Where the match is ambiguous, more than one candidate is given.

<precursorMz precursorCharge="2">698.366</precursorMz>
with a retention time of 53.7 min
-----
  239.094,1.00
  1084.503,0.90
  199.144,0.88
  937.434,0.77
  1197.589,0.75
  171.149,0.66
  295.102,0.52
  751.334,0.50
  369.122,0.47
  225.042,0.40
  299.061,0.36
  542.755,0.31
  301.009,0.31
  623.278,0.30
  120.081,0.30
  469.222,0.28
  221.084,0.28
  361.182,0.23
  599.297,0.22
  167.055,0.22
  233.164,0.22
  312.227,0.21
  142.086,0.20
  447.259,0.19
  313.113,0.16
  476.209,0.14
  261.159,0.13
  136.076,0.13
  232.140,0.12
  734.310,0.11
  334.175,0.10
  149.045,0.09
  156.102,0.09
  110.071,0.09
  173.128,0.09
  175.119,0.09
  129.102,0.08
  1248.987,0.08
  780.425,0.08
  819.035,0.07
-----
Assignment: VVLFK[+58.0055]QFDEGR [medium]
Identified fragments: 175.119 y1; 232.140 y2; 361.182 y3; 476.209 y4; 623.278 y5; 751.334 y6; 937.434 y7; 469.222 y7^2; 1084.503 y8; 542.755 y8^2; 1197.589 y9; 599.297 y9^2; 199.144 b2; 312.227 b3; 734.310 y6-17; 171.149 a2; 233.164 int LF-28; 261.159 int LF; 334.175 int FK[+58.0055]; 447.259 int LFK[+58.0055]; 120.081 immonium F

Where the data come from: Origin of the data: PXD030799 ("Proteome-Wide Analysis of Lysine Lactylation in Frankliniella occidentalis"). Species: Frankliniella sp. BIOUG14947-G11. Experimental condition: material: whole insect; extract: anti-lactyllysine immunoaffinity enrichment. Proteins were subjected to digestion with trypsin. Instrument used: Q Exactive HF. Fragmentation used: HCD.